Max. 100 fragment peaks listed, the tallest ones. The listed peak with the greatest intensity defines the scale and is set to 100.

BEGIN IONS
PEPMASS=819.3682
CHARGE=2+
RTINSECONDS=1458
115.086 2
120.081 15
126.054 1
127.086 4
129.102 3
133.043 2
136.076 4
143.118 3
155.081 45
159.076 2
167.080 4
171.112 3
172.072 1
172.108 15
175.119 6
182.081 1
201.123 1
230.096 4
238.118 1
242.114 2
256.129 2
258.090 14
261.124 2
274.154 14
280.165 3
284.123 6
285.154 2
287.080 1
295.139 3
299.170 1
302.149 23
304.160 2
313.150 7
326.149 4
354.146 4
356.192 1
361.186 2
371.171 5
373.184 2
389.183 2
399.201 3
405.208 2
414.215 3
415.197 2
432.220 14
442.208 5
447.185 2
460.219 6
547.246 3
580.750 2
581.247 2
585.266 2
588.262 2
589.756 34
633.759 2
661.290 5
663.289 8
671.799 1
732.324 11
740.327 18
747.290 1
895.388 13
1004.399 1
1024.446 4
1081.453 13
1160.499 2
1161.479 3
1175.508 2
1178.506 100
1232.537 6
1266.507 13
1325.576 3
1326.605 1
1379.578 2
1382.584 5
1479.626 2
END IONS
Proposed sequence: ASPGFPGEYANDQER
Reliability: probable, 90%
Modifications: none
Elemental formula: C70H100N20O26
Theoretical neutral mass: 1636.7118 Da
Explained intensity: 74%
Bonds covered: 12 of 14
Protein's organism: Homo sapiens
Order taken from the database: A1-S2, G7-E8
Fragment ions: y10 (1178.51) | internal-PG (155.08) | y10^2 (589.76) | internal-PGF (302.15) | y13^2 (740.33) | F immonium (120.08) | y3 (432.22) | y9 (1081.45) | y7 (895.39) | y6 (732.32) | y11^2 (663.29) | b4 (313.15) | internal-PGE (284.12) | b5 (460.22) | y1 (175.12) | y5 (661.29) | b5-H2O (442.21) | y12 (1382.58) | internal-PG-CO (127.09) | Y immonium (136.08) | y11 (1325.58) | y10-NH3 (1161.48) | y4 (547.25) | b4-H2O (295.14) | internal-PGFP (399.20) | internal-SPG (242.11) | internal-PGEY (447.19) | y3-NH3 (415.20) | b2 (159.08) | y10-H2O (1160.50) | y2 (304.16) | a4 (285.15) | y10-NH3^2 (581.25) | b3 (256.13) | internal-SPGF (389.18) | y10-H2O^2 (580.75) | internal-PGFPGE (585.27) | b3-H2O (238.12)

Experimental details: Sampled organism(s): Homo sapiens. The sample: material: urine; clinical group: healthy; extract: protein fraction (ultrafiltration retentate, digested); fraction: fraction 3-5; method: LC-MS/MS, Q Exactive. Which fragmentation method? HCD.